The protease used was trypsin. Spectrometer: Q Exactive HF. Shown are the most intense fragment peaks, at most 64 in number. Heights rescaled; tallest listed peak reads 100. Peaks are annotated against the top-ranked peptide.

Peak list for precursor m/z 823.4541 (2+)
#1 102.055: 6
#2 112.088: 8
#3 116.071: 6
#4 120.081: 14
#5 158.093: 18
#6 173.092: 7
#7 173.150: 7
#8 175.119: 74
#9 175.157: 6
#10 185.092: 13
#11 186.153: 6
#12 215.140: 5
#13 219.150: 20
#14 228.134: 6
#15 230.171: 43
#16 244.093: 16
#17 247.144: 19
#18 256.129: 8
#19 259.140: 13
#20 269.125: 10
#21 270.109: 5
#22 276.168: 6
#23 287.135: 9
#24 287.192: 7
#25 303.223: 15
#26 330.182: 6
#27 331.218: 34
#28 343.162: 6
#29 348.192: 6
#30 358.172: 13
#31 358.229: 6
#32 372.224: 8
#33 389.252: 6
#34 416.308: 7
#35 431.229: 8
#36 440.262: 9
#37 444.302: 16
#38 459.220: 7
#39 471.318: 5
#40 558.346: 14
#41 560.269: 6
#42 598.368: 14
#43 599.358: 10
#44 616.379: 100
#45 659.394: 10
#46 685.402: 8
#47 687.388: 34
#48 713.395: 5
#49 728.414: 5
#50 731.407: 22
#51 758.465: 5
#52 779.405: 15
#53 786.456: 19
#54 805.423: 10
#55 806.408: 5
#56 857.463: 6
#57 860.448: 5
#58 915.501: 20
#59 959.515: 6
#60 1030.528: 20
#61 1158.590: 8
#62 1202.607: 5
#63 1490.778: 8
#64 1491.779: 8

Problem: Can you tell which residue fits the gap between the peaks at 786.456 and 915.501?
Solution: The gap comes to 129.045. The residue that fits is glutamate (E), residue mass 129.043.

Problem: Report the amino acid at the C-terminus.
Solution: Arginine (R)

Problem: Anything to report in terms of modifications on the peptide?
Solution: Yes. Modification entry: a TMT 6/10/11-plex tag on the N-terminus and deamidation on N7.

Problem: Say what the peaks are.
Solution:
616.38,y5
175.12,y1
230.17,cleaved tag
331.22,b1
687.39,b4
731.41,y6
915.50,b6
1030.53,b7
786.46,b5
158.09,y1-NH3
244.09,int(NE)
444.30,b2
303.22,a1
558.35,b3
598.37,y5-H2O
259.14,y2-NH3
599.36,y5-NH3
659.39,a4
1158.59,b8
372.22,y3-NH3
112.09,immonium R-NH3
416.31,a2
343.16,int(NEV)
959.52,y8
389.25,y3
276.17,y2
102.06,immonium E
228.13,int(IN)
1202.61,y10
860.45,y7
758.47,a5
713.40,y6-H2O
215.14,int(LT)

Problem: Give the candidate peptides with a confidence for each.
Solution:
1. (+229.16)-TINEVEN(+0.98)QVLTR, probability 99%

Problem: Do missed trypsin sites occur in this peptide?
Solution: No missed sites.